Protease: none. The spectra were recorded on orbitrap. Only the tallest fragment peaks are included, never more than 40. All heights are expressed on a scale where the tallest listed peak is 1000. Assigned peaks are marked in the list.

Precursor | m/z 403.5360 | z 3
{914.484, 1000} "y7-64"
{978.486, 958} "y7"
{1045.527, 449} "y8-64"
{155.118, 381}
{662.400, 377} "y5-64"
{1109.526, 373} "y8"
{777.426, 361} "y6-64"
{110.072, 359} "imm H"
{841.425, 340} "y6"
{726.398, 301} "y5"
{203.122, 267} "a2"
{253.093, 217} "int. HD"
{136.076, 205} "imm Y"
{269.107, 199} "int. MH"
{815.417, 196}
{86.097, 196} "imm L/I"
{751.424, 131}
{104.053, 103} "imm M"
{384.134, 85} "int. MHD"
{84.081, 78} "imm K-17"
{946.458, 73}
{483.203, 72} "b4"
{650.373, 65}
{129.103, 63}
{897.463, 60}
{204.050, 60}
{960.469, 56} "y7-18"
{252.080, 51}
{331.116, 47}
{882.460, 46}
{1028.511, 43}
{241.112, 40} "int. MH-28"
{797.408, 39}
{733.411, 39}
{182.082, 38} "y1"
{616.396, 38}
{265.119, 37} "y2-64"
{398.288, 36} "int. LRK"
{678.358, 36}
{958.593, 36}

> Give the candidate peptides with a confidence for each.
VMHDLRKM(+15.99)Y (99%)